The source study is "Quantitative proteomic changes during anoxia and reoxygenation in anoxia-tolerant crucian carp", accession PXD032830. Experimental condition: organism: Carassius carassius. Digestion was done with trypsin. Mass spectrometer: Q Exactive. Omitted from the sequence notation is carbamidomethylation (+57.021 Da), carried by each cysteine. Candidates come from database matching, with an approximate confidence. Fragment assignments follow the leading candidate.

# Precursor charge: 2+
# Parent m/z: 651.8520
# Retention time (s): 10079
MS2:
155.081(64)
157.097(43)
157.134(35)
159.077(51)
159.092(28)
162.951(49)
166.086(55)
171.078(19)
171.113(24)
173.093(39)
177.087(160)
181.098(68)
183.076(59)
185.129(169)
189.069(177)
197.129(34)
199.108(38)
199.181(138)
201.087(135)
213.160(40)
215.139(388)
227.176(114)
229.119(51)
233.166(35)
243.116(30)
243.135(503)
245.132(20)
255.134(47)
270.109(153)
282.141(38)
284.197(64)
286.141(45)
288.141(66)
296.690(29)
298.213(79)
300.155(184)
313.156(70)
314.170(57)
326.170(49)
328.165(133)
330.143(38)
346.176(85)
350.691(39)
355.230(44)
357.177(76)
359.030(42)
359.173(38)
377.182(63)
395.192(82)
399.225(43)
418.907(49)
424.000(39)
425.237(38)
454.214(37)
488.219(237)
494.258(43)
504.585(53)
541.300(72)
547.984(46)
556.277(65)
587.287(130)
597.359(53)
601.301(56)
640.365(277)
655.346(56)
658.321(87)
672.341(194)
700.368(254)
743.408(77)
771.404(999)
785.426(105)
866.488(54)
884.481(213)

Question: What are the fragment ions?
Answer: y2-H2O 159.077, y2 177.087, b2 189.069, int AVL 284.197, int GVE 286.141, b3 288.141, int LAL 298.213, int VEA 300.155, int LEA 314.170, int GVEA 357.177, int VEAV 399.225, b5 488.219, b6 587.287, b7 700.368, a8 743.408, b8 771.404, b9-H2O 866.488, b9 884.481

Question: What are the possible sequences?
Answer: MGVEAVLALLEAS
P(correct): 0.99

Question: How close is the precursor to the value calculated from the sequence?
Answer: Theoretical m/z 651.8523; mass error -0.5 ppm.

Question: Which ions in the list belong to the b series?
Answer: b2, b3, b5, b6, b7, b8 and b9.

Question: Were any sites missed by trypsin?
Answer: No missed cleavages.

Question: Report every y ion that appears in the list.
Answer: y2.